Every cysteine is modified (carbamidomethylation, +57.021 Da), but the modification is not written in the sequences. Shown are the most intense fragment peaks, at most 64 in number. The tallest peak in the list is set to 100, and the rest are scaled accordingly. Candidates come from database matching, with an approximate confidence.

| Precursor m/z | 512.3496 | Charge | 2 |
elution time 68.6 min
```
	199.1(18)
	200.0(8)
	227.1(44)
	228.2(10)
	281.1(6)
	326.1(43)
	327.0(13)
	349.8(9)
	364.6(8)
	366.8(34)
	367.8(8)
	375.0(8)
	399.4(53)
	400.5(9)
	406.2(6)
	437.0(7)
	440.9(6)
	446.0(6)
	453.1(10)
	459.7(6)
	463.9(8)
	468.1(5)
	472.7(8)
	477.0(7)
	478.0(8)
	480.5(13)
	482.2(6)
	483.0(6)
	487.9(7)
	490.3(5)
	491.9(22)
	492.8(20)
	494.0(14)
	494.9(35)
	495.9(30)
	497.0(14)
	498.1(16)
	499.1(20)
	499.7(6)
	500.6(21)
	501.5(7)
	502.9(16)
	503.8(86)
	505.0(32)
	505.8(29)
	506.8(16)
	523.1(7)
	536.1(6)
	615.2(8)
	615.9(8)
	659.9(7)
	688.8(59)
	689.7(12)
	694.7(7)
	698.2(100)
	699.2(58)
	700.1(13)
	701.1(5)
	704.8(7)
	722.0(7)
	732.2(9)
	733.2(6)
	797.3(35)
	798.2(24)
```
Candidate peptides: {"LIVPILLSR": 0.85}
Modifications: none | Molecular formula: C49H90N12O11 | Calculated monoisotopic mass: 1022.6852 Da | Error: -0.5 ppm | Share of listed intensity explained: 33% | Bonds covered: 4 of 8 | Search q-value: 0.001 | Neutral mass: 1022.685 Da | Order not fixed by the main ion series: P4-I5, L7-R9
Fragment matches: 698.2: y6 | 699.2: y6 13C | 399.4: y7 2+ | 227.1: b2 | 326.1: b3 | 797.3: y7 | 199.1: a2 | 349.8: y6 2+ | 375.0: y3 | 536.1: b5

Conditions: The digestion used trypsin. The peptide ions were fragmented by CID. Fragments were measured at unit resolution, so match them within 0.5 m/z.